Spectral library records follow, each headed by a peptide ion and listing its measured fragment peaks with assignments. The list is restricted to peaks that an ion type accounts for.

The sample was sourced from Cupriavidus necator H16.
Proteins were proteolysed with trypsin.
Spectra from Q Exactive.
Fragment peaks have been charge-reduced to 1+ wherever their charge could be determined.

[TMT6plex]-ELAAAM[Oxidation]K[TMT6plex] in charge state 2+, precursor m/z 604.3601
230.171 ... 1.00 intact tag
331.219 ... 0.30 a1
359.214 ... 0.63 b1
376.277 ... 0.30 y1
444.303 ... 0.16 a2
459.314 ... 0.23 y2-CH4SO
472.298 ... 0.37 b2
515.338 ... 0.07 a3
530.351 ... 0.25 y3-CH4SO
543.335 ... 0.40 b3
601.388 ... 0.24 y4-CH4SO
614.372 ... 0.40 b4
672.425 ... 0.29 y5-CH4SO
685.410 ... 0.30 b5
768.447 ... 0.10 b6-CH4SO
785.514 ... 0.25 y6-CH4SO
1207.710 ... 0.80 p
Assignment confidence: 0.99

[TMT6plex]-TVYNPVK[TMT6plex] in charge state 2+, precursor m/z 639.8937
136.076 ... 0.06 imm. Y
230.171 ... 0.85 intact tag
303.224 ... 0.05 a1
331.219 ... 0.20 b1
376.277 ... 0.53 y1
402.292 ... 0.04 a2
430.288 ... 0.16 b2
475.346 ... 0.04 y2
572.398 ... 0.29 y3
593.351 ... 0.12 b3
679.398 ... 0.04 a4
686.441 ... 0.10 y4
707.394 ... 0.20 b4
849.505 ... 0.09 y5
948.574 ... 0.04 y6
1278.787 ... 1.00 p
Assignment confidence: 0.99